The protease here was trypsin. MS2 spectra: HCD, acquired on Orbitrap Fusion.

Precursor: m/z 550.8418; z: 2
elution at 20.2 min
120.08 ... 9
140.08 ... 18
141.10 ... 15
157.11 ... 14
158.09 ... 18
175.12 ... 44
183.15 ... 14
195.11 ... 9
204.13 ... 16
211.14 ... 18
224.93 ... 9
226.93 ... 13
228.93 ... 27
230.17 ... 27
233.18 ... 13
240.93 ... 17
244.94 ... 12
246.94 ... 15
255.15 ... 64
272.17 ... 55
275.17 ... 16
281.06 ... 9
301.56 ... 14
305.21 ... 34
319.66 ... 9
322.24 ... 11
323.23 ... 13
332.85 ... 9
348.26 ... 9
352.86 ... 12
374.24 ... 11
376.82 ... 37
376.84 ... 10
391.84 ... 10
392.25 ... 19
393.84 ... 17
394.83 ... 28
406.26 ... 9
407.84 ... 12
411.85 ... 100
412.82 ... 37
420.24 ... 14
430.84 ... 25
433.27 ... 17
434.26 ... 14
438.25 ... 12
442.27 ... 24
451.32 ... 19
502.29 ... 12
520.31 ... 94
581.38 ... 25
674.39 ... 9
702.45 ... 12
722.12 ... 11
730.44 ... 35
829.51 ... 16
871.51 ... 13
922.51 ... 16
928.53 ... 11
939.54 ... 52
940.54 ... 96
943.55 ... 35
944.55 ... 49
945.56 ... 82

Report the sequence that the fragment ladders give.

With a charge of 2+, the precursor at m/z 550.8418 amounts to 1099.669 Da as a neutral molecule.

y ladder from the C-terminus, baseline water + proton = 19.018:
y1 175.12: +156.10 = R
y2 272.17: +97.05 = P
y? 581.38: +309.21 = an unread stretch
Step from the final y ion to the whole peptide (MH+): 519.30 = a gap, perhaps N + T, or Q + S, after taking off the terminal +304.21

b-ion ladder, read starting at the N-terminus, from a single proton (1.007):
b1 392.25: +391.24 = S with the terminal +304.21
b2 520.31: +128.06 = Q
b4 730.44: +210.13 = a gap, perhaps L/I + P
b5 829.51: +99.07 = V
Difference between MH+ less water and the last b ion: 253.16 = a gap, perhaps P + R

Reading, N- to C-terminus: [TMTpro]-SQ{210.13}VPR (unresolved stretches are given as masses).

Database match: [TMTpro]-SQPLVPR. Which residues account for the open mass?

The gap of 210.13 is PL, calculated 210.137.
Its calculated mass is 1099.667 Da, and the precursor gives 1099.669.

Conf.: high
Explained peaks: 157.11 y1-H2O | 158.09 y1-NH3 | 175.12 y1 | 255.15 y2-NH3 | 272.17 y2 | 305.21 intact tag | 392.25 b1 | 502.29 b2-H2O | 520.31 b2 | 581.38 y5 | 702.45 a4 | 730.44 b4 | 829.51 b5